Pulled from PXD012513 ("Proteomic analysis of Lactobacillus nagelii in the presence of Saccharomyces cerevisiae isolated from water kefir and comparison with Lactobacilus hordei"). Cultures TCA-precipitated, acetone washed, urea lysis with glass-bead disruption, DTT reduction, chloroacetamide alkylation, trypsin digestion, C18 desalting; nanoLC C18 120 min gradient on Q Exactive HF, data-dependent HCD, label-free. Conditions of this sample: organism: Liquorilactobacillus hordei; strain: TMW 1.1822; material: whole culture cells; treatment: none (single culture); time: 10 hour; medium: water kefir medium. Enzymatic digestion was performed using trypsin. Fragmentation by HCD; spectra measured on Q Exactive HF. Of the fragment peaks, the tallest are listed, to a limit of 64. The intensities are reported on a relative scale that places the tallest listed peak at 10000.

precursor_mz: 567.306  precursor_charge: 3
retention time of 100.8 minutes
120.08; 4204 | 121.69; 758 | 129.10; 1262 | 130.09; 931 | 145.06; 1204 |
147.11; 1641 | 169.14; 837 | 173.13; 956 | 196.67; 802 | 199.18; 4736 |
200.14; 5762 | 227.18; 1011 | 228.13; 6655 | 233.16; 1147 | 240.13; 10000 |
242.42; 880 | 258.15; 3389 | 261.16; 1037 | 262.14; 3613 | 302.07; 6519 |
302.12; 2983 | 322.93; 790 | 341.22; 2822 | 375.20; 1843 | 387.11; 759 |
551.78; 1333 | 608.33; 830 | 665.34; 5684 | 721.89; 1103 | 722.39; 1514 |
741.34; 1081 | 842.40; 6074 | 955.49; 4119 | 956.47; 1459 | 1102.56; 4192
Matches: {"GSLINLFLTHDQVDK": 0.99}
Modifications: none
Theoretical neutral mass: 1698.8941 Da
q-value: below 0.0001
Source protein: Succinate-semialdehyde dehydrogenase (BSQ49_00475, A0A3S6QRG7)
Organism: Liquorilactobacillus hordei
Observed mass: 1698.896 Da
Order not fixed by the main ion series: G1-S2, T9-V13
Annotated peaks:
mz,ion
120.08,Imm-F
129.10,y1-H2O
130.09,y1-NH3
145.06,b2
147.11,y1
199.18,internal LI-CO
200.14,internal IN-CO
227.18,internal LI
228.13,internal IN
233.16,internal LF-CO
240.13,b3-H2O
258.15,b3
261.16,internal LF
262.14,y2
341.22,internal LIN
375.20,internal NLF
551.78,y9(2+)
608.33,y10(2+)
665.34,y11(2+)
721.89,y12(2+)
722.39,y12(2+) isotope
842.40,y7
955.49,y8
1102.56,y9